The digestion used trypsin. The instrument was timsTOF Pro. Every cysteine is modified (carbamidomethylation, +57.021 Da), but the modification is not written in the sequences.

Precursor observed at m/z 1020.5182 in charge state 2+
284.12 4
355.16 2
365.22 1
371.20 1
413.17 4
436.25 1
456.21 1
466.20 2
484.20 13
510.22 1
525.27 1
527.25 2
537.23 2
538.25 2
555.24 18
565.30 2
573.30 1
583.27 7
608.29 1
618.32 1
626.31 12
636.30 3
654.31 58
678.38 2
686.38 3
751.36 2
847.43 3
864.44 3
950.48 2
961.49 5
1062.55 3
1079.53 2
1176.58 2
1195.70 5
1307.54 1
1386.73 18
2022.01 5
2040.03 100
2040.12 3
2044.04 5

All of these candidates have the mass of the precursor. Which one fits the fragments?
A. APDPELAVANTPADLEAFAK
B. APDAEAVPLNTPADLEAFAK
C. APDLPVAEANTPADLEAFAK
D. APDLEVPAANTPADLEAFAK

Selected: B, APDAEAVPLNTPADLEAFAK. Matched b and y ions by option: 11 for A, 16 for B, 10 for C and 10 for D.

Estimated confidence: 99%
Peak assignments:
284.12: b3
355.16: b4
365.22: y3
413.17: int. PDAE
436.25: y4
456.21: a5
466.20: b5-H2O
484.20: b5
527.25: a6
537.23: b6-H2O
555.24: b6
565.30: y5
583.27: int. PDAEAV
626.31: a7
636.30: b7-H2O
654.31: b7
678.38: y6
751.36: b8
864.44: b9
961.49: y9
1062.55: y10
1079.53: b11
1176.58: b12
1386.73: y13
2040.03: p